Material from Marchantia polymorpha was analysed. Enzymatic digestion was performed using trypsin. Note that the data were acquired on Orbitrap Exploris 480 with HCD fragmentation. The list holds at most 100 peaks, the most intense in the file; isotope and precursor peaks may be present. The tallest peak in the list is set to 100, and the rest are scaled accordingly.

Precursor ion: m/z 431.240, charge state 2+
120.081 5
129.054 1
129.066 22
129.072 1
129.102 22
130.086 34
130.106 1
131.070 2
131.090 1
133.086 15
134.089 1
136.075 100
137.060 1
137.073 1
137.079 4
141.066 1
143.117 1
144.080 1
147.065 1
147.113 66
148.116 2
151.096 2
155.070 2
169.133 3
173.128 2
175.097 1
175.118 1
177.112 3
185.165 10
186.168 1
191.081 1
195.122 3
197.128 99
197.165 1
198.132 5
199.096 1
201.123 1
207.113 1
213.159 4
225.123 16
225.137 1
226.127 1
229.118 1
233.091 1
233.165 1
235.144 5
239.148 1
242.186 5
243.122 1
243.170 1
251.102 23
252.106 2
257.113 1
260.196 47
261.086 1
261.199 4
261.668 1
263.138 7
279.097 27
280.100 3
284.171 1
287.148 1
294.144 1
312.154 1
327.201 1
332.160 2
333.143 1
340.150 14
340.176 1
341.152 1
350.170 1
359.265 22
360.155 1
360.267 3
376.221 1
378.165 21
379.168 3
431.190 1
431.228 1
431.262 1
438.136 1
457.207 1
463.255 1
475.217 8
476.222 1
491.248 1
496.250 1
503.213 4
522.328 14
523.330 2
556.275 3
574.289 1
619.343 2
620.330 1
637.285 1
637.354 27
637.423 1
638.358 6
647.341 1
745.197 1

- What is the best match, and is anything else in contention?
  [-17.0265]-QIDYVIK - 99%

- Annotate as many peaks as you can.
  y1-H2O at 129.102 | y1-NH3 at 130.086 | y1-H2O M+1 at 130.106 | y1-NH3 M+1 at 131.090 | imm(Y) at 136.075 | imm(Y) M+1 at 137.079 | y1 at 147.113 | y1 M+1 at 148.116 | int VI-CO at 185.165 | int VI-CO M+1 at 186.168 | a2 at 197.128 | a2 M+1 at 198.132 | int ID-CO at 201.123 | b2-H2O at 207.113 | int VI at 213.159 | b2 at 225.123 | b2 M+1 at 226.127 | int ID at 229.118 | int YV-CO at 235.144 | y2-H2O at 242.186 | y2-NH3 at 243.170 | int DY-CO at 251.102 | int DY-CO M+1 at 252.106 | y2 at 260.196 | y2 M+1 at 261.199 | y4^2 at 261.668 | int YV at 263.138 | int DY at 279.097 | int DY M+1 at 280.100 | a3 at 312.154 | b3 at 340.150 | b3 M+1 at 341.152 | y3 at 359.265 | y3 M+1 at 360.267 | int YVI at 376.221 | int DYV at 378.165 | int DYV M+1 at 379.168 | a4 at 475.217 | a4 M+1 at 476.222 | int IDYV at 491.248 | b4 at 503.213 | y4 at 522.328 | y4 M+1 at 523.330 | y5-H2O at 619.343 | y5-NH3 at 620.330 | y5 at 637.354 | y5 M+1 at 638.358

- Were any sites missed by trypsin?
  No, none.

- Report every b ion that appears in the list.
  b2, b3 and b4.